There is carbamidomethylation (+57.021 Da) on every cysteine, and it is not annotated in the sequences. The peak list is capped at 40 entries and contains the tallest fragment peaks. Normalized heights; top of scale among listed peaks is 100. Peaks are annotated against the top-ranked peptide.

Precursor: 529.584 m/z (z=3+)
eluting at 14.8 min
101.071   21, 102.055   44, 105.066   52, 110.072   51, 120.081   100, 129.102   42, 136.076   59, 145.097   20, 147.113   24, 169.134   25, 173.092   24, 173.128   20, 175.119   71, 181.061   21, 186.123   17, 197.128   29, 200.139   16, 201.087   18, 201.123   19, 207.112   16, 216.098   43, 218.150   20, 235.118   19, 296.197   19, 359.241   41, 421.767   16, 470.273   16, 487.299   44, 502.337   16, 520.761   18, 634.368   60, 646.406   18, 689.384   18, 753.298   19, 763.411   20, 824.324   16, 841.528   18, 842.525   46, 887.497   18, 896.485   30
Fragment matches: 175.119 = y1 +R | 359.241 = y3 +AL | 487.299 = y4 +Q | 634.368 = y5 +F | 763.411 = y6 +E | 753.298 = b7 | 470.273 = y4-NH3 | 101.071 = Imm-Q | 102.055 = Imm-E | 110.072 = Imm-H | 120.081 = Imm-F
Peptide candidates:
#1 APHCSAEAEFQALR - 90%
Mods: only the fixed ones | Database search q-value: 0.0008 | Precursor neutral mass: 1585.730 Da | Order not fixed by the main ion series: A1-E7, A12-L13

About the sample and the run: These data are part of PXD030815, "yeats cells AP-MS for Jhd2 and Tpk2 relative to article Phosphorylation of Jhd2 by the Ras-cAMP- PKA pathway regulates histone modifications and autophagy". Material from Saccharomyces cerevisiae was analysed. Yeast grown in YPD to OD600 1.0; bead-beater lysis; anti-FLAG or IgG bead pull-down of tagged bait; on-bead reduction, alkylation, trypsin digestion; C18 desalting; nanoLC (PepMap C18, 70 min gradient) on Q Exactive HF, DDA; Proteome Discoverer search with phosphosites. Recorded for this sample: material: affinity-purified protein complexes from cell lysate; medium: YPD rich medium; time: grown to OD600 1.0; extract: anti-FLAG or IgG bead affinity purification, on-bead trypsin digest. The digesting enzyme was trypsin. These are HCD spectra acquired on Q Exactive HF.